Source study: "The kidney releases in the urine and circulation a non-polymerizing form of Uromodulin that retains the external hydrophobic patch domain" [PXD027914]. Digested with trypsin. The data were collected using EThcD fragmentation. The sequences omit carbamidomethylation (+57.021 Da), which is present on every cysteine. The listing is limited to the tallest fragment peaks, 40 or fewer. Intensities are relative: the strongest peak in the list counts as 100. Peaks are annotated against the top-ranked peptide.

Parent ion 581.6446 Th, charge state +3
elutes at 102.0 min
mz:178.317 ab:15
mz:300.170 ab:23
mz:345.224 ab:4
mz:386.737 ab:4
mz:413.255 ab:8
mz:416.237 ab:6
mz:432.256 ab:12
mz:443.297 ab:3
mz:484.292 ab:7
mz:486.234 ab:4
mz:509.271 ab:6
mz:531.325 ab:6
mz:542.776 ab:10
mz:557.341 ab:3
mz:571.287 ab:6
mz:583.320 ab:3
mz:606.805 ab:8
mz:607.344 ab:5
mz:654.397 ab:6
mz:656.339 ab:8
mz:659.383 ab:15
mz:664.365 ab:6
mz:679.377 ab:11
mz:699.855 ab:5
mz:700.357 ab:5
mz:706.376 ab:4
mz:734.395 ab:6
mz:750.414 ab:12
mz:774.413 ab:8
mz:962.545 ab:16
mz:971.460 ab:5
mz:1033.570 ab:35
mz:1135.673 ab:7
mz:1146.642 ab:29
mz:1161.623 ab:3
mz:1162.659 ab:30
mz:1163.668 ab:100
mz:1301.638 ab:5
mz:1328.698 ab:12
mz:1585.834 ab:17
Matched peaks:
  345.224 y3 +AVR
  432.256 y4 +S
  531.325 y5 +V
  659.383 y7 +GA
  386.737 y8^2+ +L
  416.237 z4
  1301.638 z13
  971.460 b10
  443.297 c5
  557.341 c6 +N
  1328.698 c14
  1585.834 c17 +SAV
  413.255 y9-18^2+
Putative IDs:
#1 ALLAGNDNMALGAVSAVR (probable, 90%)
Mods: none
Formula: C73H127N23O24S
Calculated mass: 1741.9145 Da
Precursor mass error: -1.5 ppm
Intensity explained: 21%
Bond coverage: 8 of 17
Precursor neutral mass: 1741.912 Da
Probable second peptide in the scan: IWLAGLGAYAK, charge 2, m/z 581.83; its peaks: b2 300.170, b4 484.292, y5 509.271, b6 654.397, y7 679.377, y8 750.414